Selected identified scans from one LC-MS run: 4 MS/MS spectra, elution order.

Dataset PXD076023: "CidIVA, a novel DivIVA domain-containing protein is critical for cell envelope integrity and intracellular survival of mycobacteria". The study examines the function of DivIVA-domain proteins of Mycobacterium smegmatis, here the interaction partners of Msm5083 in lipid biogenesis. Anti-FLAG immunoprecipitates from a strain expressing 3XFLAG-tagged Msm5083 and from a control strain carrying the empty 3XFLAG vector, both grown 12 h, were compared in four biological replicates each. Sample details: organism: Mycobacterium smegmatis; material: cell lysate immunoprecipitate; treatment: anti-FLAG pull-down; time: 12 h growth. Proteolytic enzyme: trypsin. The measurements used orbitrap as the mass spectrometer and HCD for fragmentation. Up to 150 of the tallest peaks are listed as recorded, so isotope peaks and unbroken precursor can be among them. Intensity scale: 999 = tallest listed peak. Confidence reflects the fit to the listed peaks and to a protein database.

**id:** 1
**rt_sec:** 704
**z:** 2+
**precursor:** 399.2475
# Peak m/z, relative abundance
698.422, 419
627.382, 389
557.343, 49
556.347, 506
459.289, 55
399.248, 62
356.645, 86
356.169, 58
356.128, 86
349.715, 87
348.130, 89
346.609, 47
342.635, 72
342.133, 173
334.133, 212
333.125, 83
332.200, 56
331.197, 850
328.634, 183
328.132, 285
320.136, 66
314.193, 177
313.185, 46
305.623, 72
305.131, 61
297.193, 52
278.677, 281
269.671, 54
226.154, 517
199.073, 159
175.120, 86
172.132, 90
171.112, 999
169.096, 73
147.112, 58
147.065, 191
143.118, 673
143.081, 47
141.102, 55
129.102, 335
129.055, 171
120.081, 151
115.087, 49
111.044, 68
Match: VAAPKPSK
Posterior probability: 99%
Runners-up: none found
Modified residues: none | Chemical formula: C36H64N10O10 | Error: -0.3 ppm
Fragment assignments: y1 (147.112), y3 (331.197), y4 (459.289), y5 (556.347), y5^2 (278.677), y6 (627.382), y6^2 (314.193), y7 (698.422), y7^2 (349.715), b2 (171.112), y1-H2O (129.102), y3-H2O (313.185), y5-H2O^2 (269.671), a2 (143.118), precursor^2 (399.248), int AA-CO (115.087), int AP-CO (141.102), int AA (143.081), int AP (169.096), int PK (226.154), int APK (297.193), y3 13C (332.200)

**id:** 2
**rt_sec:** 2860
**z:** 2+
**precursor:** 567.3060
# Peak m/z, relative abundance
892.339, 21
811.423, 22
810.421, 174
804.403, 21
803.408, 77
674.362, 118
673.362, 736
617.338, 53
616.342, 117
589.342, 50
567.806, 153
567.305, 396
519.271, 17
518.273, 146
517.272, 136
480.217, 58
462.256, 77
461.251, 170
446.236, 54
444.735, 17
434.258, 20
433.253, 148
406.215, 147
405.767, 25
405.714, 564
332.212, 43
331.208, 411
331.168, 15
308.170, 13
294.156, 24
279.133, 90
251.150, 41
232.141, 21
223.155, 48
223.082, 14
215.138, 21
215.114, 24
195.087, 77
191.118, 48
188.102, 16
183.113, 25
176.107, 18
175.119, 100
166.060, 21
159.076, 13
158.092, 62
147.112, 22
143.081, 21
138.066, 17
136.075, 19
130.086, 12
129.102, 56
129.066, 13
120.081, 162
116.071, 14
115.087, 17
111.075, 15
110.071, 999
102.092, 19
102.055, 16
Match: (-17.03)-QVIHGVADVGR
Posterior probability: 99%
Runners-up: none found
Modified residues: cyclisation to pyroglutamate on the N-terminus | Chemical formula: C49H80N16O15 | Error: -1.3 ppm
Fragment assignments: y1 (175.119), y2 (232.141), y3 (331.208), y4 (446.236), y5 (517.272), y6 (616.342), y7 (673.362), y8 (810.421), y8^2 (405.714), b4 (461.251), b5 (518.273), b6 (617.338), b8 (803.408), y1-NH3 (158.092), y2-NH3 (215.114), a2 (183.113), a4 (433.253), a6 (589.342), precursor^2 (567.305), int HG (195.087), int IH-CO (223.155), int IH (251.150), int HGV (294.156), int IHG (308.170), H immonium (110.071), H immonium 13C (111.075), y3 13C (332.212), y8^2 13C (406.215), a4 13C (434.258), b4 13C (462.256), precursor^2 13C (567.806), y7 13C (674.362), y8 13C (811.423)

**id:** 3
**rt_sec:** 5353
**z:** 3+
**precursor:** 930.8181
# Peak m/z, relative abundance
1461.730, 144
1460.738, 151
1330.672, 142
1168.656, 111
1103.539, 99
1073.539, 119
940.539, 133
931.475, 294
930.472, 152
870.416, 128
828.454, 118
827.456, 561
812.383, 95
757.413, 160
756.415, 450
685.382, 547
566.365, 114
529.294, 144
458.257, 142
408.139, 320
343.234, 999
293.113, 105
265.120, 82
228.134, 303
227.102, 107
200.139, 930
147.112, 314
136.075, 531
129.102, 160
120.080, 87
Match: NLPAGHGLNAQTGVYEDLLAAGVADPVK
Posterior probability: 90%
Runners-up: none found
Modified residues: none | Chemical formula: C123H196N34O40 | Error: -0.8 ppm
Fragment assignments: y1 (147.112), y3 (343.234), y4 (458.257), y5 (529.294), y7 (685.382), y8 (756.415), y9 (827.456), y10 (940.539), y12 (1168.656), y14 (1460.738), b2 (228.134), b11 (1073.539), b14 (1330.672), y1-H2O (129.102), a2 (200.139), int YE (293.113), int YED (408.139), Y immonium (136.075), y8 13C (757.413), y9 13C (828.454), y14 13C (1461.730)

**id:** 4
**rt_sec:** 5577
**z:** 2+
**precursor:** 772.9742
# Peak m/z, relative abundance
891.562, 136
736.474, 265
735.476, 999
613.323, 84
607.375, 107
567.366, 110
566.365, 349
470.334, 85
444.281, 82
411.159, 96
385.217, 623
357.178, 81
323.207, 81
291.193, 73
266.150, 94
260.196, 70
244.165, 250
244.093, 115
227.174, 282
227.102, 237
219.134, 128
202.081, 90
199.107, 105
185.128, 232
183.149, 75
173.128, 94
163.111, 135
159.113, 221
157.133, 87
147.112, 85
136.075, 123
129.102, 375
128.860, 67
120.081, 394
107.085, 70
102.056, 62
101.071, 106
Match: IALDQLGVPPAPILK
Posterior probability: 90%
Runners-up: none found
Modified residues: none | Chemical formula: C73H125N17O19 | Error: +0.1 ppm
Fragment assignments: y1 (147.112), y2 (260.196), y4 (470.334), y7 (735.476), y9 (891.562), b2 (185.128), y1-H2O (129.102), a2 (157.133), int PPA (266.150), int LDQ (357.178), Q immonium (101.071), y7 13C (736.474)